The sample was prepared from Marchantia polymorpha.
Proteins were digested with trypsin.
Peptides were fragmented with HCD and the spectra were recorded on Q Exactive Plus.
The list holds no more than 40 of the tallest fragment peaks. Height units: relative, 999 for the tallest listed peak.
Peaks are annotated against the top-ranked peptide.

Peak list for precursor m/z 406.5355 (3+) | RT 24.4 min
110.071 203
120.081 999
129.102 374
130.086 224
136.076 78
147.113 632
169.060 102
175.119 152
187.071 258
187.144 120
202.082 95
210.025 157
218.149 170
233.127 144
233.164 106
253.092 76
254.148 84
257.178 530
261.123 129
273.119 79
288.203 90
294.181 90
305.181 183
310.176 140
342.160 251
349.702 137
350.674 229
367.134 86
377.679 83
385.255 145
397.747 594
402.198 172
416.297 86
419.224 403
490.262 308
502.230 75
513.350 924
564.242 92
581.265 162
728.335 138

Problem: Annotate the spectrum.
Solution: 147.11 -> y1 +K | 218.15 -> y2 +A | 305.18 -> y3 +S | 419.22 -> y4 +N | 490.26 -> y5 +A | 502.23 -> y9^2 | 581.27 -> b5 | 728.34 -> b6 +F | 129.10 -> y1-H2O | 130.09 -> y1-NH3 | 402.20 -> y4-NH3 | 564.24 -> b5-NH3 | 187.14 -> a2 | 202.08 -> internal-NS | 253.09 -> internal-HD | 273.12 -> internal-ANS | 367.13 -> internal-HDN | 110.07 -> imm(H) | 120.08 -> imm(F)

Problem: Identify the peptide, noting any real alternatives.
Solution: TLHDNFANSAK (high)

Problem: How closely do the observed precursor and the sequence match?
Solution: The mass error is +0.8 ppm, as the calculated m/z is 406.5352.

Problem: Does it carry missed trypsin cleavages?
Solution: None present.

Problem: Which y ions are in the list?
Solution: y1, y2, y3, y4, y5 and y9.

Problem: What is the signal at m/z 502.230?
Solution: That's y9^2 at m/z 502.230, in other words the last 9 residues (HDNFANSAK), charge 2+.